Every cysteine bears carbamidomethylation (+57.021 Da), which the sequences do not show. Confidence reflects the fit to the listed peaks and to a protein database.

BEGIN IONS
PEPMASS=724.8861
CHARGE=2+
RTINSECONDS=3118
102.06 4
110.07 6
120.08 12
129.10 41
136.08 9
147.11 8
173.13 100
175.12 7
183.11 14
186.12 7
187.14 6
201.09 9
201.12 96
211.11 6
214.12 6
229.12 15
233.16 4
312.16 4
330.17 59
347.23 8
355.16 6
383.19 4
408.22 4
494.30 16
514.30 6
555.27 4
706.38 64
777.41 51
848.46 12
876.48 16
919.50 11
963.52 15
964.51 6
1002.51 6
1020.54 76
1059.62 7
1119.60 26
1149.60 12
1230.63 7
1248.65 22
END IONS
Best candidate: TVEVGSVAPDFSLK (confidence 99%)
PTMs: none
Molecular formula: C65H105N15O22
Source protein: Alkyl hydroperoxide reductase E (bcp, Q0RFQ6)
Residues: 2-15
Protein's organism: Frankia alni
Neutral mass: 1447.758 Da
Order taken from the database: T1-V2, P9-D10, S12-L13
Marked peaks: 173.13 is a2; 201.12 is b2; 1020.54 is y10; 706.38 is y6; 330.17 is b3; 777.41 is y7; 129.10 is y1-H2O; 1119.60 is y11; 1248.65 is y12; 494.30 is y4; 876.48 is y8; 229.12 is int. VE; 963.52 is y9; 183.11 is b2-H2O; 120.08 is imm(F); 347.23 is y3; 147.11 is y1; 1230.63 is y12-H2O; 211.11 is int. VE-H2O; 383.19 is int. VAPD; 555.27 is b6-H2O; 102.06 is imm(E); 312.16 is b3-H2O

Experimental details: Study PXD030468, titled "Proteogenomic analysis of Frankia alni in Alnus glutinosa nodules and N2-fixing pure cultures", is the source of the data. Sample organism: Frankia alni. Pellets lysed in LDS buffer with bead-beating, short SDS-PAGE, single-band in-gel reduction, iodoacetamide alkylation and trypsin digestion. NanoLC C18 60 min gradient on a Q Exactive HF, Top20 data-dependent acquisition, spectral counting. Sample conditions: strain: ACN14a. Proteolysis: trypsin. Which instrument? Q Exactive HF.